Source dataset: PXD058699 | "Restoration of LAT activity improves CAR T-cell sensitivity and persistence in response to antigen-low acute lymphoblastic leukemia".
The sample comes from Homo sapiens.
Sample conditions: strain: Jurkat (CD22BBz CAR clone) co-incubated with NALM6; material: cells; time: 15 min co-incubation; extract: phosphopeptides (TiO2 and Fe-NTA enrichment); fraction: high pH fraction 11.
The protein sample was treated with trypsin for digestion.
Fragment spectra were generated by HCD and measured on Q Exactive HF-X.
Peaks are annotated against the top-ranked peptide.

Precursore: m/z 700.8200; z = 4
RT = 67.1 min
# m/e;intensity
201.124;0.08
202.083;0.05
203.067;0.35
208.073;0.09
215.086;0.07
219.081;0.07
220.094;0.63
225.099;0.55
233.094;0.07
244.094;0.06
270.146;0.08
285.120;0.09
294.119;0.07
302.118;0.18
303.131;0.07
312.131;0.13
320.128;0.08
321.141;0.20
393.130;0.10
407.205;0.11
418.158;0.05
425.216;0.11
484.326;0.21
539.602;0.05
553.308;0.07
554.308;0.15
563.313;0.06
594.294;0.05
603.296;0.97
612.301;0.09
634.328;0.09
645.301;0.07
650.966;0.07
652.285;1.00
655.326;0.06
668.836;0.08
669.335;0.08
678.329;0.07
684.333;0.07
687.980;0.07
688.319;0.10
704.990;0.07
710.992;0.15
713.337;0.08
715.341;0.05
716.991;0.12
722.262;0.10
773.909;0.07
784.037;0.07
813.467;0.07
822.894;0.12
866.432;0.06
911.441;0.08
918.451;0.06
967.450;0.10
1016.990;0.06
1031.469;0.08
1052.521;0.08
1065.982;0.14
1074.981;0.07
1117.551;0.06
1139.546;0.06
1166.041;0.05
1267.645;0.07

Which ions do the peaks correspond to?
220.094 (y2 +SN), 321.141 (y3 +T), 225.099 (b2 +SH), 312.131 (b3 +S), 425.216 (b4 +I), 553.308 (b5 +K), 866.432 (b8 +PES), 1052.521 (b9 +W), 1139.546 (b10 +S), 1267.645 (b11 +K), 634.328 (b11++), 822.894 (b14++ +S[Phospho]PI), 967.450 (b17++ +SSD), 645.301 (b17+++), 1031.469 (b18++ +Q), 687.980 (b18+++), 1074.981 (b19++ +S), 716.991 (b19+++), 202.083 (y2-H2O), 203.067 (y2-NH3), 303.131 (y3-H2O), 294.119 (b3-H2O), 407.205 (b4-H2O), 668.836 (b12-H3PO4++), 773.909 (b14-H3PO4++), 918.451 (b17-H3PO4++), 1065.982 (b19-H2O++), 1166.041 (b21-H2O++), 201.124 (int(SI)), 215.086 (int(MT-H2O)), 219.081 (int(SM)), 233.094 (int(MT)), 244.094 (int(DQ)), 302.118 (int(SMT-H2O)), 320.128 (int(SMT)), 418.158 (int(SSDQ)), 715.341 (int(PESWSK)), 669.335 (b12-H3PO4++ M+1), 688.319 (b18+++ M+1)

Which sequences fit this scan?
SHSIKPESWSKS[Phospho]PISSDQSLSMTSN
Conf.: 98%